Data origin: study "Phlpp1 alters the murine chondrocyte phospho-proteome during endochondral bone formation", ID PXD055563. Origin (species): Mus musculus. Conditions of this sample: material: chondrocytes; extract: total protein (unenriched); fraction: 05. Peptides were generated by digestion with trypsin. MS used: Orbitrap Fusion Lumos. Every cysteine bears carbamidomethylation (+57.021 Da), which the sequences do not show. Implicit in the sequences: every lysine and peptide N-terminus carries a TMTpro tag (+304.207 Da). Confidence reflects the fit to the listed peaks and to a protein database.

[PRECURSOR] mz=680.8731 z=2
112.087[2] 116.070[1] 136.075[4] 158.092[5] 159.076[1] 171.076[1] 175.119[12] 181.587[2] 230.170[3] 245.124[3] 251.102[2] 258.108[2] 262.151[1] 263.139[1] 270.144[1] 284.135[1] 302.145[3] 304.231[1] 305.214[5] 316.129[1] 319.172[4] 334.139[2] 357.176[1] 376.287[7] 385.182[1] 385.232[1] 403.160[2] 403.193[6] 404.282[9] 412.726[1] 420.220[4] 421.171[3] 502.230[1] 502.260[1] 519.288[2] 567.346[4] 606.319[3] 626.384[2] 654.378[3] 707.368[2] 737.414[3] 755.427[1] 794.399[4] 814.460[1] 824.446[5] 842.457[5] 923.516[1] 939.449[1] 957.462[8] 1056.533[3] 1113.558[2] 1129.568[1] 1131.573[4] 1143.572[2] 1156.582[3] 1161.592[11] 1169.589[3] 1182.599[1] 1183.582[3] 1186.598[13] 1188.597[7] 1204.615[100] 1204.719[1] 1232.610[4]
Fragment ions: 175.119 [y1 +R]; 262.151 [y2 +S]; 319.172 [y3 +G]; 420.220 [y4 +T]; 519.288 [y5 +V]; 606.319 [y6 +S]; 707.368 [y7 +T]; 794.399 [y8 +S]; 957.462 [y9 +Y]; 404.282 [b1 +V]; 567.346 [b2 +Y]; 654.378 [b3 +S]; 755.427 [b4 +T]; 842.457 [b5 +S]; 158.092 [y1-17]; 245.124 [y2-17]; 302.145 [y3-17]; 403.193 [y4-17]; 502.260 [y5-17]; 939.449 [y9-18]; 737.414 [b4-18]; 824.446 [b5-18]; 923.516 [b6-18]; 376.287 [a1]; 626.384 [a3]; 814.460 [a5]; 112.087 [immonium R-17]; 136.075 [immonium Y]; 305.214 [cleaved tag]
ID: VYSTSVTGSR
Conf.: confident, 99%
Mods: only the fixed ones | Calculated mass: 1359.7319 Da | Mass error: -0.2 ppm | Matched intensity: 37% | Cleavages seen: 9 of 9 | Source protein: SH3 domain-binding glutamic acid-rich-like protein 3 (Sh3bgrl3, Q91VW3) | Residues: 6-15 | Organism: Mus musculus | Neutral mass: 1359.732 Da | Order taken from the database: none